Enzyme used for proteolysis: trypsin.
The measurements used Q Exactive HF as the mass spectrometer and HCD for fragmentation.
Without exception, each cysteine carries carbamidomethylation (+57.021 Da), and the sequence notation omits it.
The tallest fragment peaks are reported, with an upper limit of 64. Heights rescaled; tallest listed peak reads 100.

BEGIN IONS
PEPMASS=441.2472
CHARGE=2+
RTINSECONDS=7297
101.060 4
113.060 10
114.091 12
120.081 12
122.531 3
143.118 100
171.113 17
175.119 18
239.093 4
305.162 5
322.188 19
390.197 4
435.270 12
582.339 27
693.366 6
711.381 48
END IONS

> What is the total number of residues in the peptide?
Length: 7 residues.

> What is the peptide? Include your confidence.
- GIEFLFR [high]

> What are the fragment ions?
imm. F 120.081 | a2 143.118 | b2 171.113 | y1 175.119 | y2-NH3 305.162 | y2 322.188 | y3 435.270 | y4 582.339 | y5-H2O 693.366 | y5 711.381

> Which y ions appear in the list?
y1, y2, y3, y4 and y5.

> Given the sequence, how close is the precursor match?
Theory gives m/z 441.2476; the error is then -1.0 ppm.

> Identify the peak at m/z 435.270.
m/z 435.270 = y3; the last 3 residues (LFR), charge 1+.

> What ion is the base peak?
m/z 143.118 = a2; the first 2 residues (GI), charge 1+, minus CO.